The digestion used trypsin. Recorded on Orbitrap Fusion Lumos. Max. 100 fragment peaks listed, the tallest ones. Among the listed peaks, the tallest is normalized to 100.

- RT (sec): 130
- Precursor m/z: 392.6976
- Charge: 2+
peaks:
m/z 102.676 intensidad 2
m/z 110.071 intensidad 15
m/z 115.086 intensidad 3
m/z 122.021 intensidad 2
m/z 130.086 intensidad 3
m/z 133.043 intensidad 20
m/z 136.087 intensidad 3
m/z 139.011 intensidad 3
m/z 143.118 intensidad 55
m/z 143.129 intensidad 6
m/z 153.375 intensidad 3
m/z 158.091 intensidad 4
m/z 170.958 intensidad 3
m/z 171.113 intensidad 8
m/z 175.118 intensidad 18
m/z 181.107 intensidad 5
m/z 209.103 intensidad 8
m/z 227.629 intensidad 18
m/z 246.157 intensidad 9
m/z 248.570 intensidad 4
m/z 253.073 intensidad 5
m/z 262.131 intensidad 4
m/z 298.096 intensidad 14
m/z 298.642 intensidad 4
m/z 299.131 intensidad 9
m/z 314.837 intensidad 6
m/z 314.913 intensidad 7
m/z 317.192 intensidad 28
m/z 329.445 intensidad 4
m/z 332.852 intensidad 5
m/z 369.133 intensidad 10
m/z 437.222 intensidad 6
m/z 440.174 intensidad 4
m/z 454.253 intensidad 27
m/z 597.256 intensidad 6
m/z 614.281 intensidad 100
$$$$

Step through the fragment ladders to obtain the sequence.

The precursor, m/z 392.6976 with charge state 2+, has neutral mass 783.381 Da.

y ladder, starting at 19.018 for water plus a proton, read from the C-terminus:
y1 175.118: +156.100 = R
y2 246.157: +71.039 = A
y3 317.192: +71.035 = A
y4 454.253: +137.061 = H
y5 614.281: +160.028 = C(+57.02)
End of the y ladder to MH+: 170.11 = a gap that may be A + V, or G + L/I (this step gives no order)

Together the steps give [gap 170.11]C(cam)HAAR, with each open stretch written as its mass.

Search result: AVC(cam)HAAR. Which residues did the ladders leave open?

The gap of 170.11 is AV, calculated 170.106.
Total: 783.381 Da calculated, 783.381 Da from the precursor.

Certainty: 99%
Ion assignments:
110.071  imm. H
133.043  imm. C(cam)
143.118  a2
158.091  y1-NH3
171.113  b2
175.118  y1
181.107  HA-CO internal
209.103  HA internal
227.629  y4(2+)
246.157  y2
298.096  C(cam)H internal
299.131  y5-NH3(2+)
317.192  y3
369.133  C(cam)HA internal
437.222  y4-NH3
454.253  y4
597.256  y5-NH3
614.281  y5